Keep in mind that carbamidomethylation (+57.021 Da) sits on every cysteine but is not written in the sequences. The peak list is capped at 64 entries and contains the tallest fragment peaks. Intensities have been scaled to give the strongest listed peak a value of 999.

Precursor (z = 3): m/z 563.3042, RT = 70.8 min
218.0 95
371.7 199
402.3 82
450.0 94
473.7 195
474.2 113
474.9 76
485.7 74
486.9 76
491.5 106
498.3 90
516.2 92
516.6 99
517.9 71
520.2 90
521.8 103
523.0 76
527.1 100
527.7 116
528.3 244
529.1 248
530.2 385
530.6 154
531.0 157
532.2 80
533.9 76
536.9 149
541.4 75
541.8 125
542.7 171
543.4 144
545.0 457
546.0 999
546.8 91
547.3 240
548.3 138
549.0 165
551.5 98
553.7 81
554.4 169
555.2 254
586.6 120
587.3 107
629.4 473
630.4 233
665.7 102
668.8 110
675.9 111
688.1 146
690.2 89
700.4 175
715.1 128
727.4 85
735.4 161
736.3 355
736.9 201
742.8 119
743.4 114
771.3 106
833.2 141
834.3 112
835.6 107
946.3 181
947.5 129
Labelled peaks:
* 218.0 = y2
* 371.7 = y7++
* 402.3 = y4
* 473.7 = b8++
* 485.7 = y9++
* 498.3 = y5-H2O
* 516.2 = y5
* 530.2 = b9++
* 541.4 = y10-H2O++
* 629.4 = y6
* 630.4 = y6 13C
* 700.4 = b12++ or b6-H2O
* 736.3 = b13++
* 771.3 = b14++
* 833.2 = b7
* 946.3 = b8
* 947.5 = b8 13C
Best hit: LLDCSEDILLNLAAK
Reliability: 90%
Matched intensity: 30% | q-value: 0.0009 | Measured neutral mass: 1686.891 Da | Residues whose order the peaks leave open: L1-E6, L12-A13

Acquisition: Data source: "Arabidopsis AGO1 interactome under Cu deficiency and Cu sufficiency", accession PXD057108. Sample organism: Arabidopsis thaliana. Protein cleavage by trypsin. Note that the data were acquired on Orbitrap Fusion with CID fragmentation. The fragment scans are low resolution (about ±0.5 m/z).